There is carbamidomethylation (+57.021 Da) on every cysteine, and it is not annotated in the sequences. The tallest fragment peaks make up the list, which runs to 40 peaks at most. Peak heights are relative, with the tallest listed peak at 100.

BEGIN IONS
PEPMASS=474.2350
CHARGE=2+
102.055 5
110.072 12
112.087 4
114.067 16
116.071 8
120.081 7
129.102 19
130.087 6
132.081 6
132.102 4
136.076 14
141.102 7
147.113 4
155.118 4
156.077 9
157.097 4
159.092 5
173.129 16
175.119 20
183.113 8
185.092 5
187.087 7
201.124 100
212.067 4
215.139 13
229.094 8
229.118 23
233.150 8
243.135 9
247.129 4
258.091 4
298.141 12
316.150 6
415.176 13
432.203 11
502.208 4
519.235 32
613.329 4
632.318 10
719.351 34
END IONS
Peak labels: 201.124 a2+ | 719.351 y6+ | 519.235 y4+ | 229.118 b2+ | 175.119 y1+ | 415.176 y3-NH3+ | 298.141 b3-H2O+ | 432.203 y3+ | 632.318 y5+ | 316.150 b3+ | 185.092 int SP | 502.208 y4-NH3+ | 112.087 imm. R-NH3 | 258.091 int PC | 157.097 int SP-CO
Hits: {"DLSISPCR": "99%"}
Formula: C38H66N12O14S
Error: +1.3 ppm
Share of listed intensity explained: 58%
Cleavages seen: 5 of 7
Protein: Lymphatic vessel endothelial hyaluronan receptor 1 (Lyve1, A0ABK0LFD9)
Position in protein: 58-65
Residues the ladder does not order: D1-L2, P6-C7

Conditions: Source organism: Rattus norvegicus. Recorded for this sample: method: nanoLC-MS/MS, data-dependent acquisition, label-free. The digest was prepared with trypsin.